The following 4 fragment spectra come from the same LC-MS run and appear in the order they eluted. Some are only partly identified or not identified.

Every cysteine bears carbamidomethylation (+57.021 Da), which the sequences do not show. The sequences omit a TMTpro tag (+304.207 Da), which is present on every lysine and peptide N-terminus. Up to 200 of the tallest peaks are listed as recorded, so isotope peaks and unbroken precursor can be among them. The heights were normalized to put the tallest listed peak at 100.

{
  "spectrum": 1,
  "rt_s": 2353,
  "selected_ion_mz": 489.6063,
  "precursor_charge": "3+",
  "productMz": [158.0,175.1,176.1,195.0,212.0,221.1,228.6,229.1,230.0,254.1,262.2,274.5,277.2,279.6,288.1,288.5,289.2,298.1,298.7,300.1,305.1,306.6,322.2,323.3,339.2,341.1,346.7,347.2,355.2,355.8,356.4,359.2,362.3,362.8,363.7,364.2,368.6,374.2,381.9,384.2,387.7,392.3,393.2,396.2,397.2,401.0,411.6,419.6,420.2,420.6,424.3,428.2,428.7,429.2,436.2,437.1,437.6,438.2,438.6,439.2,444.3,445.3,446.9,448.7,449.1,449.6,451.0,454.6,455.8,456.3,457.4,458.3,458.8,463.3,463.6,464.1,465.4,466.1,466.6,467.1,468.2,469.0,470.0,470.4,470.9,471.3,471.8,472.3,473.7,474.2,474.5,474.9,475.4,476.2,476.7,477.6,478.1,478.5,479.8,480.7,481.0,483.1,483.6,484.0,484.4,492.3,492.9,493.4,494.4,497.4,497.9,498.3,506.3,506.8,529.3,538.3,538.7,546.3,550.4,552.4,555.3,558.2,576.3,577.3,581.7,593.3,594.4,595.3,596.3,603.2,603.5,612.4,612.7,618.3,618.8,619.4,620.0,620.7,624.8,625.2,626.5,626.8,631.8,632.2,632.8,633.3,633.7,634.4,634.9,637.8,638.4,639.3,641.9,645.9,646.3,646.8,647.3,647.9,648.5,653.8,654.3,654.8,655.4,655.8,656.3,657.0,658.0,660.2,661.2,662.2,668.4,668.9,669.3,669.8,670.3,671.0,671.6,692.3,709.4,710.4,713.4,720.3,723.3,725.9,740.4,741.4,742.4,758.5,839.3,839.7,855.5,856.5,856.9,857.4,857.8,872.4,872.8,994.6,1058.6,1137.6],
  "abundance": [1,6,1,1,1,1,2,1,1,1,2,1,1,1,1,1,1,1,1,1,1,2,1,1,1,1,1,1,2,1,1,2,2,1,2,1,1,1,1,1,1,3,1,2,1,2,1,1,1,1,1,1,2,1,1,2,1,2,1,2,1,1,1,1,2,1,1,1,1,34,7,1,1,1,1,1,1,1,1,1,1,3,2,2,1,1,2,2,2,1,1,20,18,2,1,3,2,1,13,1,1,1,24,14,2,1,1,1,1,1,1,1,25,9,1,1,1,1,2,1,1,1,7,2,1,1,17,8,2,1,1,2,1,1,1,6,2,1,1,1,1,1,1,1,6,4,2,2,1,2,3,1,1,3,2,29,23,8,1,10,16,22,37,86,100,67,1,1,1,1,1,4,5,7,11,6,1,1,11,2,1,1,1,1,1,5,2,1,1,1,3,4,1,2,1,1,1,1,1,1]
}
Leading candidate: STTFNRPPSR, 99%
Peak identities:
175.1 y1
228.6 y4^2+
359.2 y3
363.7 y6^2+
392.3 b1
393.2 b1 13C
439.2 y4-NH3
456.3 y4
457.4 y4 13C
475.4 b2-H2O
476.2 b2-H2O 13C
483.6 precursor-H2O^3+
506.3 b6^2+
576.3 b3-H2O
577.3 b3-H2O 13C
594.4 b3
595.3 b3 13C
612.4 y5
646.8 b9^2+
709.4 y6-NH3
710.4 y6-NH3 13C
741.4 b4
742.4 b4 13C
855.5 b5
856.5 y7-NH3

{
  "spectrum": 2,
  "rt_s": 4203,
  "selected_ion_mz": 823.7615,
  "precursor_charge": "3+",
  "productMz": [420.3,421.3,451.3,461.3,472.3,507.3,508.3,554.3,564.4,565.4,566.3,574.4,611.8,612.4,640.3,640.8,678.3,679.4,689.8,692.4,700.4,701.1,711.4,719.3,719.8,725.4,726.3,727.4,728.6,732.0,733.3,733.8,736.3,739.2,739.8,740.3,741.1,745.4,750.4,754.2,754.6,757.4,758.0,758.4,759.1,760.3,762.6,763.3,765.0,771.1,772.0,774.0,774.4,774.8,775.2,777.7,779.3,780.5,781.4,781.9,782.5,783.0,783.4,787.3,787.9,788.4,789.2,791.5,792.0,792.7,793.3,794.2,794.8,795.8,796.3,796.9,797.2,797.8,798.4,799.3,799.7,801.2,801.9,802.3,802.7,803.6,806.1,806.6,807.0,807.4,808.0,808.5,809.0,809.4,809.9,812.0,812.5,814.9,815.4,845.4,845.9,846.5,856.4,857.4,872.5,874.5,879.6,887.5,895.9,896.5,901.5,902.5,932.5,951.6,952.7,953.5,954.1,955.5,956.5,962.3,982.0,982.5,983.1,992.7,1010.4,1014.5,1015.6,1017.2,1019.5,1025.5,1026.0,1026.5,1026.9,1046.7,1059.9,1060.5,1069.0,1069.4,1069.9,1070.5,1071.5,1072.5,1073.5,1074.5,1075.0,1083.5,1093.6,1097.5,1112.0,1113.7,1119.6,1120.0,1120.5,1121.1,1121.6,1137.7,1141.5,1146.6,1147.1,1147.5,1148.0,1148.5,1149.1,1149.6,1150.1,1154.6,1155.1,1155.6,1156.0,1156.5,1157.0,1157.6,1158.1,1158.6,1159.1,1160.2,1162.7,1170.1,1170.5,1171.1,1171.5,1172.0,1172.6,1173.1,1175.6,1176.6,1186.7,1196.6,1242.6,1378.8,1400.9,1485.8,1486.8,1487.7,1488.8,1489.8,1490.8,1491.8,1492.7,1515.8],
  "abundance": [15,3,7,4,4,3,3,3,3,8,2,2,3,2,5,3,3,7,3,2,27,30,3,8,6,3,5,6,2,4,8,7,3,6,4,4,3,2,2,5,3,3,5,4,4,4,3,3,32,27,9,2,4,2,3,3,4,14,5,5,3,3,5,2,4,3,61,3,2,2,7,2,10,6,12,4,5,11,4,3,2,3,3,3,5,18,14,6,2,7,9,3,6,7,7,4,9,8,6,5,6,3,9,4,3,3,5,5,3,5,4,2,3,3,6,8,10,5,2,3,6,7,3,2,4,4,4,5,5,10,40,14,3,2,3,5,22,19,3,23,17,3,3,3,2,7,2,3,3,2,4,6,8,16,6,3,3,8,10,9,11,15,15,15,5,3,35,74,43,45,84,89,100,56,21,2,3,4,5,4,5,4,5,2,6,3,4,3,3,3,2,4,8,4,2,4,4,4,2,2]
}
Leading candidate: none found

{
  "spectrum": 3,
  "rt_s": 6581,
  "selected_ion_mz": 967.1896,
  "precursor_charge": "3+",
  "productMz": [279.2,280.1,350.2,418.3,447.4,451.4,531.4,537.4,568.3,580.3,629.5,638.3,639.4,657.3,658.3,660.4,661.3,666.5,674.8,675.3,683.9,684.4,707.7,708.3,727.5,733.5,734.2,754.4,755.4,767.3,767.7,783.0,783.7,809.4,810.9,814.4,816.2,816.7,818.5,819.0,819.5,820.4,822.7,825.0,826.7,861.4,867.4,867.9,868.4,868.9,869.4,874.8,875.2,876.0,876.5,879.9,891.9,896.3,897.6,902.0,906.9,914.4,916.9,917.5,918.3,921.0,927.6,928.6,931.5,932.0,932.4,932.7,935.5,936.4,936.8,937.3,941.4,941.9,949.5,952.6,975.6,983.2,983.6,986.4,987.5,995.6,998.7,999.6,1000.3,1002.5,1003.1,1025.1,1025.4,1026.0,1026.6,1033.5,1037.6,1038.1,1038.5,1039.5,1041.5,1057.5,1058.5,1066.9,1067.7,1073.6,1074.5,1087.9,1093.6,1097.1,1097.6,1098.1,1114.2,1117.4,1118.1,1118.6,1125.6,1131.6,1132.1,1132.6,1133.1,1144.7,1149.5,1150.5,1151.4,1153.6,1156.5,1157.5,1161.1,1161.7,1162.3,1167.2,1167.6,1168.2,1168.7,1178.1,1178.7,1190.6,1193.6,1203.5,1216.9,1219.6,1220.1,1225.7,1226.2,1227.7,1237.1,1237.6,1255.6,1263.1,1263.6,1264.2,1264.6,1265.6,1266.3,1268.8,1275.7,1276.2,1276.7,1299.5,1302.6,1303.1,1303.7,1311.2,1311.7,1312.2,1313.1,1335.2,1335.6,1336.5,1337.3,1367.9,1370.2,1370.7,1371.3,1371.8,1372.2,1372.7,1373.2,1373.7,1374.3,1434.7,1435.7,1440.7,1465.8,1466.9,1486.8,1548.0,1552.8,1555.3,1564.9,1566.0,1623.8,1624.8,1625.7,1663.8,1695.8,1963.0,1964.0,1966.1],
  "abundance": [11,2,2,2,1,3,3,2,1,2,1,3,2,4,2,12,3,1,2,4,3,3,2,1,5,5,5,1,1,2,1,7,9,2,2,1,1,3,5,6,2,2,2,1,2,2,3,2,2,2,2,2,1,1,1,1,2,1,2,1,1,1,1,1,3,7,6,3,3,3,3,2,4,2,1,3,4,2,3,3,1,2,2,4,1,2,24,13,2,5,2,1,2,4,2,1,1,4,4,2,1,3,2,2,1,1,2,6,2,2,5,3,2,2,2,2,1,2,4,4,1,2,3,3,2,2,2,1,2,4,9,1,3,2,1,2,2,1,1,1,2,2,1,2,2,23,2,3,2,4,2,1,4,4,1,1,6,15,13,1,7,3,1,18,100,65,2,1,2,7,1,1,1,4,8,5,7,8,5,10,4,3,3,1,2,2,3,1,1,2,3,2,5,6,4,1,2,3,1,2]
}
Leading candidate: ILEPGLAPGTLVVADDVDLEDLAPY, 90%
Peak identities:
279.2 y2
350.2 y3
418.3 b1
531.4 b2
660.4 b3
661.3 b3 13C
733.5 b12^2+
818.5 b14^2+
927.6 b6
928.6 b6 13C
935.5 y8
936.4 y8 13C
998.7 b7
999.6 b7 13C
1131.6 y10-H2O
1149.5 y10
1161.7 b20^2+
1264.6 y11
1311.7 b23^2+
1335.6 y12
1434.7 y13
1435.7 y13 13C
1465.8 b12
1466.9 b12 13C
1564.9 b13
1566.0 b13 13C

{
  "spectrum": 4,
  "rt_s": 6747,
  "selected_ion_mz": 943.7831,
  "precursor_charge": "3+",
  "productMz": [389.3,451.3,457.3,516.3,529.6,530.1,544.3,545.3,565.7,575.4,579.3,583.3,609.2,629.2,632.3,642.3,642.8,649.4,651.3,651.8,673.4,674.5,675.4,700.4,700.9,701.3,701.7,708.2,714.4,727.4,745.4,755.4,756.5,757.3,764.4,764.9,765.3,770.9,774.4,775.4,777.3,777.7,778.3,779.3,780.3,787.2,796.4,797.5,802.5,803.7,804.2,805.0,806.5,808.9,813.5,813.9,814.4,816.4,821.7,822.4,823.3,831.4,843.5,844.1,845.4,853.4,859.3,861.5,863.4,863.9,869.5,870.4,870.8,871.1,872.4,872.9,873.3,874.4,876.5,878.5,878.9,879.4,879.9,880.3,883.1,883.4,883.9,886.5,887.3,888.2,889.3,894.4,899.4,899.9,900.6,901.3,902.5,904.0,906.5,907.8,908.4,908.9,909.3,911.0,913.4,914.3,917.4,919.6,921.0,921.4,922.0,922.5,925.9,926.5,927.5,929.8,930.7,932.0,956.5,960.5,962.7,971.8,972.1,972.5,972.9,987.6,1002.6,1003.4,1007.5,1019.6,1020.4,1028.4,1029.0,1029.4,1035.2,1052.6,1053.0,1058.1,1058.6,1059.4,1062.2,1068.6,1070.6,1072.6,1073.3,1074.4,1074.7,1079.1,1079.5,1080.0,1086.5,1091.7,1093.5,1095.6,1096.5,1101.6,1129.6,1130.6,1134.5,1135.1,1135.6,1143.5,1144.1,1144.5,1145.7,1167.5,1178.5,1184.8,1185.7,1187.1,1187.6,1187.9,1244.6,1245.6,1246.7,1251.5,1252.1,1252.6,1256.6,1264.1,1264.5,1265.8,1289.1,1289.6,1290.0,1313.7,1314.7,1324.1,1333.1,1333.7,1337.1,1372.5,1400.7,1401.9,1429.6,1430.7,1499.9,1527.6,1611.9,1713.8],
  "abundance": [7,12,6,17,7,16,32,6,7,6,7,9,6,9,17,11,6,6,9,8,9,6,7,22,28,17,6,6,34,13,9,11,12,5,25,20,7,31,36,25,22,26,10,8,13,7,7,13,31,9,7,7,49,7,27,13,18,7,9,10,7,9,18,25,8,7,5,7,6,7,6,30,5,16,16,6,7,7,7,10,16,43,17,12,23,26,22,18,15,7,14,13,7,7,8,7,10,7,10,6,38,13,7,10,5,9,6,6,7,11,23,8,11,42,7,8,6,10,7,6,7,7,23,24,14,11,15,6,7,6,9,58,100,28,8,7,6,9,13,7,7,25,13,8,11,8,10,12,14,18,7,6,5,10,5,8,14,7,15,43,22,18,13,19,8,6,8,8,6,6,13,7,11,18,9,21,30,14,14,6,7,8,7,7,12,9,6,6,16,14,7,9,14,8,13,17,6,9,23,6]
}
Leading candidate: DGGGGEPLAADGVGDLADAITESFGSF, 90%
Peak identities:
457.3 y4
516.3 b3-H2O
544.3 y5
545.3 y5 13C
673.4 y6
700.9 b13^2+
774.4 y7
777.3 b6
843.5 b16^2+
879.4 b17^2+
972.1 b19^2+
987.6 b8
1029.0 b20^2+
1058.6 b9
1059.4 b9 13C
1079.1 b21^2+
1129.6 b10
1130.6 b10 13C
1143.5 b22^2+
1144.5 y11
1145.7 y11 13C
1244.6 b11
1372.5 y13
1400.7 b13
1401.9 b13 13C
1429.6 y14

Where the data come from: Sample origin: Streptomyces formicae. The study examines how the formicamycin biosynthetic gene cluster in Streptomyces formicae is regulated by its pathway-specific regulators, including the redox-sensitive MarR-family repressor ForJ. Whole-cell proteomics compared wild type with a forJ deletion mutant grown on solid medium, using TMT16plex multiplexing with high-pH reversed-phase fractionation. Conditions of this sample: material: whole-cell biomass; medium: SFM agar; time: 5 days growth. Digested with trypsin. Spectra were recorded on Orbitrap Eclipse using CID fragmentation. Fragment m/z values are accurate only to about 0.5.